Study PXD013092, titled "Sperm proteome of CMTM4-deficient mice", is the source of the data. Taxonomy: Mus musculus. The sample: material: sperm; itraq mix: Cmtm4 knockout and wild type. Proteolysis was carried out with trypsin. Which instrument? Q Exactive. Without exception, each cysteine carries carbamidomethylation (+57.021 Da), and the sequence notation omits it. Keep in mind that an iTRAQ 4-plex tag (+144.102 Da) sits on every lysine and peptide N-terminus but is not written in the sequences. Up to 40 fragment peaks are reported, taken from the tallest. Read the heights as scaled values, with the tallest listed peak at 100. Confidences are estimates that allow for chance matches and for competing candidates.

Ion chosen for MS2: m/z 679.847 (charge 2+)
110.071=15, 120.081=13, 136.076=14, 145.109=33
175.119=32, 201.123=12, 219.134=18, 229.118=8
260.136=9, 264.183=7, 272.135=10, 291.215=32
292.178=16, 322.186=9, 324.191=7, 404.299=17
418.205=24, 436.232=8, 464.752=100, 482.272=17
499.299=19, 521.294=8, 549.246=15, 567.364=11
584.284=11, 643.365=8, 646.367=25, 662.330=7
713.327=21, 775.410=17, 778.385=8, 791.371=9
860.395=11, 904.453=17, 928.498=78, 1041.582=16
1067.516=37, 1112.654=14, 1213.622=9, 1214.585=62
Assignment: FYEEFPINR
Reliability: almost certain
Alternative assignments: none
Modified residues: only the fixed ones
Calculated mass: 1357.6788 Da
Share of listed intensity explained: 37%
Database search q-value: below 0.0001
Precursor neutral mass: 1357.679 Da
Matched peaks: 120.081 is imm(F); 136.076 is imm(Y); 145.109 is tag ion; 175.119 is y1; 264.183 is a1; 272.135 is y2-NH3; 292.178 is b1; 482.272 is y4-NH3; 499.299 is y4; 584.284 is b3; 646.367 is y5; 713.327 is b4; 775.410 is y6; 860.395 is b5; 904.453 is y7; 1067.516 is y8